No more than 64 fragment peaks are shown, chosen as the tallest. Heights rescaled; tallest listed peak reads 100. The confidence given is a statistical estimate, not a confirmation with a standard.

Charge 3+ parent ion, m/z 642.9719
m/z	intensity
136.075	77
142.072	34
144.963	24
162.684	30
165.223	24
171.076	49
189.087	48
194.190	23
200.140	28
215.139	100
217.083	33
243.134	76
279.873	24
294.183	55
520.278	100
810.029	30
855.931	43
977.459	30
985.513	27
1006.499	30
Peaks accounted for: 294.183 y2 +FK | 520.278 y4 +PE | 217.083 b2 +TD | 977.459 b8 | 189.087 a2
Likeliest peptide: TDFENLEKSDLDPEFK (fairly high, 90%)
Mods: none
Chemical formula: C85H127N19O32
Calculated mass: 1925.8895 Da
Explained intensity: 30%
Bonds covered: 4 of 15
Organism: Flavobacterium johnsoniae
Neutral mass: 1925.894 Da
Residues the ladder does not order: T1-D2, F3-K8, S9-D12, P13-E14, F15-K16

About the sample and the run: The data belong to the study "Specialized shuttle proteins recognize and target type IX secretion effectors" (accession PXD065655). The analysed material came from Flavobacterium johnsoniae. Conditions of this sample: strain: CJ1827 (streptomycin-resistant derivative of ATCC 17061); material: cell lysate; medium: Casitone Yeast Extract (CYE); extract: anti-GFP co-immunoprecipitation after DSSO cross-linking. Proteins were cut into peptides with trypsin. MS used: Q Exactive Plus. Fragments with a clear isotope pattern were recalculated as singly charged ions.